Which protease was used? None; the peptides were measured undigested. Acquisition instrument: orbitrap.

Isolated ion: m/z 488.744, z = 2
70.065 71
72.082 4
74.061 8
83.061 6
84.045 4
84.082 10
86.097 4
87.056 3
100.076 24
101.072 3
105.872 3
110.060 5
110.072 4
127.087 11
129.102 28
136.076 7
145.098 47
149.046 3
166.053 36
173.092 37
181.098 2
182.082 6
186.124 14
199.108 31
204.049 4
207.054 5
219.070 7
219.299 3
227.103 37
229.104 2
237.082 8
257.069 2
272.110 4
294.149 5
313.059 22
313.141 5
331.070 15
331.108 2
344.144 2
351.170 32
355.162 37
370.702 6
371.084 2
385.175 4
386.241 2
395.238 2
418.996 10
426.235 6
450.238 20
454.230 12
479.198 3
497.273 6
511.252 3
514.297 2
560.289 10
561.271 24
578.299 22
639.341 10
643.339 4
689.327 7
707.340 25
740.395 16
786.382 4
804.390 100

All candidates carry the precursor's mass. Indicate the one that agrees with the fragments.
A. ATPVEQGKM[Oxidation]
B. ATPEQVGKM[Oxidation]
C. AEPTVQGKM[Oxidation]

Option: B; peptide: ATPEQVGKM[Oxidation]. For the b and y ions, the match counts are 6 for A, 8 for B and 4 for C.

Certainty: 0.99
Peak assignments:
immonium P 70.065
immonium V 72.082
immonium T 74.061
immonium E-H2O 84.045
immonium K-NH3 84.082
immonium Q 101.072
a2 145.098
y1 166.053
b2 173.092
int TP-H2O 181.098
int GK 186.124
int TP 199.108
int PE 227.103
y2 294.149
y3 351.170
int PEQ 355.162
y4-CH4SO 386.241
y4 450.238
int PEQV 454.230
int PEQVG 511.252
y5-CH4SO 514.297
y5-NH3 561.271
y5 578.299
y6-CH4SO 643.339
y6-H2O 689.327
y6 707.340
y7-CH4SO 740.395
y7-H2O 786.382
y7 804.390